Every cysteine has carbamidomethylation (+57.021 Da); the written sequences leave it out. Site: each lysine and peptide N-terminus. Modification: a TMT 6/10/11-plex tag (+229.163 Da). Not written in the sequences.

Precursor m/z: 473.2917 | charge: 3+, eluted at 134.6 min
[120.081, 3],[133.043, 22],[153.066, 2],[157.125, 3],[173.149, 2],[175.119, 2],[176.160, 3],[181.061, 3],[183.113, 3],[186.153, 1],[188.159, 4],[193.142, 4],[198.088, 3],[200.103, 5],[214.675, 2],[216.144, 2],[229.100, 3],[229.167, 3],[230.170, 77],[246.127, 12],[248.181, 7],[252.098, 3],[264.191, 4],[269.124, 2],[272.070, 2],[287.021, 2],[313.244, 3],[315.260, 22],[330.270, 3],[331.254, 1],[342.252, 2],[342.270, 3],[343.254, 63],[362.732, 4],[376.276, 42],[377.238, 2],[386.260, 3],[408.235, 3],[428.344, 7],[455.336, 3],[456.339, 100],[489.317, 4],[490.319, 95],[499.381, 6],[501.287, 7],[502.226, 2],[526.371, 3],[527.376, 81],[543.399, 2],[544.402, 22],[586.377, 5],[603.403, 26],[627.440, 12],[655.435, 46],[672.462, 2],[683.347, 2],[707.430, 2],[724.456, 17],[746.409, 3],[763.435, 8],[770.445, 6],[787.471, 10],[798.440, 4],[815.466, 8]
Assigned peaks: 133.043 immonium C(cam), 200.103 int AQ, 230.170 tag ion, 315.260 a1, 343.254 b1, 376.276 y1, 428.344 a2, 456.339 b2, 490.319 y2, 499.381 a3, 527.376 b3, 586.377 y3-NH3, 603.403 y3, 627.440 a4, 655.435 b4, 746.409 y4-NH3, 763.435 y4, 787.471 a5, 798.440 b5-NH3, 815.466 b5
Leading candidate: IIAQCLNK
Match probability: 0.99
Modifications: only the fixed ones | Elemental formula: C57[13C]8H114N14[15N]2O16S | Theoretical neutral mass: 1416.8529 Da | Explained intensity: 79% | Bond coverage: 7 of 7 | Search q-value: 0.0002 | From protein: NADH dehydrogenase [ubiquinone] iron-sulfur protein 2, mitochondrial (NDUFS2, O75306) | Protein positions: 343-350 | Organism: Homo sapiens | Observed mass: 1416.853 Da

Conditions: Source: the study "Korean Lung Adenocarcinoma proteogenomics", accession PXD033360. The sample was obtained from Homo sapiens. Experimental condition: material: lung tissue; clinical group: never-smoker lung adenocarcinoma without EGFR or ALK alteration; extract: tryptic peptides, high-pH reversed-phase fraction, global proteome; fraction: 24. The proteins underwent trypsin digestion. Mass spectrometer Q Exactive, fragmentation HCD.